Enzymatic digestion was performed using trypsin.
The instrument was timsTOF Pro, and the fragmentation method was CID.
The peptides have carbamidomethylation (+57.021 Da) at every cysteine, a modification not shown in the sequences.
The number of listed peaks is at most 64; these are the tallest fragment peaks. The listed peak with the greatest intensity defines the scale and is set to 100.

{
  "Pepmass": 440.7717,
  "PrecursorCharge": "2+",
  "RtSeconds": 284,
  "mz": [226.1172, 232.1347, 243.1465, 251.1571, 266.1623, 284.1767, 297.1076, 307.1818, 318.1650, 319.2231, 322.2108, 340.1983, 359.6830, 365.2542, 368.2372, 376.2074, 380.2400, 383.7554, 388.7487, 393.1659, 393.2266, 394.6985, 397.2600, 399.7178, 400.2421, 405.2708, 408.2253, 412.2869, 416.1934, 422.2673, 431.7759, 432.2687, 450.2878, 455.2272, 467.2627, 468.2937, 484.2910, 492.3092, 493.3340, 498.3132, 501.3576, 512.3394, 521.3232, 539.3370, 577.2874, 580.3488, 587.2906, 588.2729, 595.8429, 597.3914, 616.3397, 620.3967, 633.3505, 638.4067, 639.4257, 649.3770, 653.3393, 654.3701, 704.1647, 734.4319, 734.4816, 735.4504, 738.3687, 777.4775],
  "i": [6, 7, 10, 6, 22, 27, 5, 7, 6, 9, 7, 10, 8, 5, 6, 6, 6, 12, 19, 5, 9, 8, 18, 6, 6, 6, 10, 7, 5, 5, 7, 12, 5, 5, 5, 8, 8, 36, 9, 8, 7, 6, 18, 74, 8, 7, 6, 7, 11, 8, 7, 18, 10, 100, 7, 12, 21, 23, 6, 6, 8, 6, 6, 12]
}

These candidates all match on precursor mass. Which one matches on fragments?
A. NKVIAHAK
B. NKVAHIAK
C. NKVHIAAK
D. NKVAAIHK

NKVAAIHK (D). Count the b and y ions that match: 5 for A, 6 for B, 5 for C and 9 for D.

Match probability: 0.99
Fragment ions: y2 (284.1767), y3 (397.2600), y4 (468.2937), y5 (539.3370), y6 (638.4067), y7^2 (383.7554), b2 (243.1465), b5 (484.2910), b7 (734.4319), y2-H2O (266.1623), y3-NH3 (380.2400), y4-H2O (450.2878), b2-NH3 (226.1172), b5-NH3 (467.2627), b6-NH3 (580.3488), parent-H2O^2 (431.7759), parent-NH3^2 (432.2687), internal AAIH (393.2266)